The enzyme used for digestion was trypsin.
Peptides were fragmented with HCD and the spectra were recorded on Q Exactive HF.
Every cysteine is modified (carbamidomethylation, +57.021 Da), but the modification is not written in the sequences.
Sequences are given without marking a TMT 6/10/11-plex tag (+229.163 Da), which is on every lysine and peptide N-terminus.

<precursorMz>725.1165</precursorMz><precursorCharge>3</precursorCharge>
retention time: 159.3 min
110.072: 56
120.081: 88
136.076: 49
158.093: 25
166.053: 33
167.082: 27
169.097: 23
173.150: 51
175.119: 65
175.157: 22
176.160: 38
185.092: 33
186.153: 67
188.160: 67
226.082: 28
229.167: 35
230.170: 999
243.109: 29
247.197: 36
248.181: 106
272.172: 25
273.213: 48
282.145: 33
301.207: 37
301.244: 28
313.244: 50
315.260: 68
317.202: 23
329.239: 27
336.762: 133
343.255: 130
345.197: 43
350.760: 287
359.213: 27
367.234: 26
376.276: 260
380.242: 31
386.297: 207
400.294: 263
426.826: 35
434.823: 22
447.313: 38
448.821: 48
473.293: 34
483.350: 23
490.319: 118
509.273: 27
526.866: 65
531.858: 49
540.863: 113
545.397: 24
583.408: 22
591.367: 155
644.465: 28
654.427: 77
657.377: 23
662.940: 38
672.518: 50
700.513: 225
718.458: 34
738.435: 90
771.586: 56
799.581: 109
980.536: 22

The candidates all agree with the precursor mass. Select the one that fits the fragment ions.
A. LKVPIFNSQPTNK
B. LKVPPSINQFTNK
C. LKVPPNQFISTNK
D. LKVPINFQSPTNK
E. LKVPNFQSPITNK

Choice B, LKVPPSINQFTNK.

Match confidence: 0.99
Assigned peaks:
- 230.170: tag ion
- 350.760: b(2)++
- 400.294: b(3)++
- 376.276: y(1)
- 700.513: b(2)
- 591.367: y(3)
- 343.255: b(1)
- 490.319: y(2)
- 540.863: b(6)++
- 799.581: b(3)
- 738.435: y(4)
- 120.081: imm(F)
- 654.427: b(8)++
- 315.260: a(1)
- 771.586: a(3)
- 672.518: a(2)
- 531.858: b(6)-H2O++
- 448.821: b(4)++
- 718.458: b(9)++
- 473.293: y(2)-NH3
- 282.145: internal-PPS
- 185.092: internal-PS
- 243.109: internal-NQ
- 509.273: internal-PPSIN
- 167.082: internal-PS-H2O
- 980.536: y(6)